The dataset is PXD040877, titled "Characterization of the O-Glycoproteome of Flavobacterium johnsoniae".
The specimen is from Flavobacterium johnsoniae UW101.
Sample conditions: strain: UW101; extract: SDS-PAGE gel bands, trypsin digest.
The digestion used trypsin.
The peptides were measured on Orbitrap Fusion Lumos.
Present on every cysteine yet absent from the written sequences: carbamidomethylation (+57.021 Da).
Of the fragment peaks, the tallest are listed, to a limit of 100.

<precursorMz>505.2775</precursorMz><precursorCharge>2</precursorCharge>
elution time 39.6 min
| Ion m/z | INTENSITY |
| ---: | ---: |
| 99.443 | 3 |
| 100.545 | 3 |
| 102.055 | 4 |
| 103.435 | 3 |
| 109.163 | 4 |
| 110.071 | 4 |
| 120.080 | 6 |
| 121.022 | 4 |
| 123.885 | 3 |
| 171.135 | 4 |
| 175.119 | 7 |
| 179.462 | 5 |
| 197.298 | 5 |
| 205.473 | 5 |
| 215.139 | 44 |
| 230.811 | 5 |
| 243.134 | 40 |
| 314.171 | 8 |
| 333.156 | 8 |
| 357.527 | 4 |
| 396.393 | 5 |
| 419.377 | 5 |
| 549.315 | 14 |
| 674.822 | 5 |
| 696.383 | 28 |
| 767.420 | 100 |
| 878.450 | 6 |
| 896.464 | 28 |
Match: LEAFNLFR (99%)
Formula: C48H72N12O12 | Monoisotopic mass: 1008.5393 Da | Matched intensity: 82% | Bonds covered: 5 of 7 | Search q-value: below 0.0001 | Protein match: Protein translocase subunit SecA (secA, A5F9W6) | Location: 994-1001 | Protein's organism: Flavobacterium johnsoniae | Measured neutral mass: 1008.540 Da | Order not shown by the fragments: N5-F7
Ions assigned: {"y6": 767.420, "a2": 215.139, "b2": 243.134, "y5": 696.383, "y7": 896.464, "y4": 549.315, "b3": 314.171, "AFN internal": 333.156, "y1": 175.119, "y7-H2O": 878.450, "immonium F": 120.080, "immonium E": 102.055}